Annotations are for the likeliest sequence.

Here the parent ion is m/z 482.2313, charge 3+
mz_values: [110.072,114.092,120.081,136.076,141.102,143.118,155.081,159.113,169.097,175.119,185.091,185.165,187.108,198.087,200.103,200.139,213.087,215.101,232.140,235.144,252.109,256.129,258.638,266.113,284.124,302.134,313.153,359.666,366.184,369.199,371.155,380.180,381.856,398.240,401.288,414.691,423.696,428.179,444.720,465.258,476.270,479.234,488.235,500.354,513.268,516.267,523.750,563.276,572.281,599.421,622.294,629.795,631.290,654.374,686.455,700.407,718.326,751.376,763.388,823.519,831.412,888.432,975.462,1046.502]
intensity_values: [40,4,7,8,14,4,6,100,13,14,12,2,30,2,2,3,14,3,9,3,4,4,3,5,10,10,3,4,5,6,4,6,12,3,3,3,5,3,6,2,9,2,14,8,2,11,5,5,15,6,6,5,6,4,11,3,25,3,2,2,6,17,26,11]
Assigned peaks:
y1 +R	175.119
y2 +G	232.140
y3 +H	369.199
y4 +F	516.267
y4++	258.638
y5 +D	631.290
y6 +S	718.326
y6++	359.666
y7 +L	831.412
y8 +G	888.432
y8++	444.720
y9 +S	975.462
y9++	488.235
y10 +A	1046.502
y10++	523.750
y11++ +P	572.281
y11+++	381.856
y12++ +D	629.795
b2 +SV	187.108
b3 +D	302.134
y9-H2O++	479.234
y11-H2O++	563.276
b2-H2O	169.097
b3-H2O	284.124
a2	159.113
int. DP-CO	185.091
int. DP	213.087
int. VD	215.101
int. PAS	256.129
int. PASG	313.153
int. DPAS	371.155
int. PASGLS	513.268
immonium H	110.072
immonium F	120.081
Likeliest peptide: SVDPASGLSDFHGR, 99%
Mods: none | Elemental formula: C61H93N19O22 | Precursor error: -1.5 ppm | Explained intensity: 76% | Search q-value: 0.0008 | From protein: Succinate--CoA ligase [ADP-forming] subunit beta (sucC, A1AZH7) | Position in protein: 158-171 | Organism: Paracoccus denitrificans | Measured neutral mass: 1443.672 Da | Cleavage: one end was not made by the enzyme | Stretches of unproven order: S1-V2

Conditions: Sample origin: Paracoccus denitrificans SD1. Sample conditions: material: cells. The digestion used trypsin. These are HCD spectra acquired on Orbitrap Exploris 480.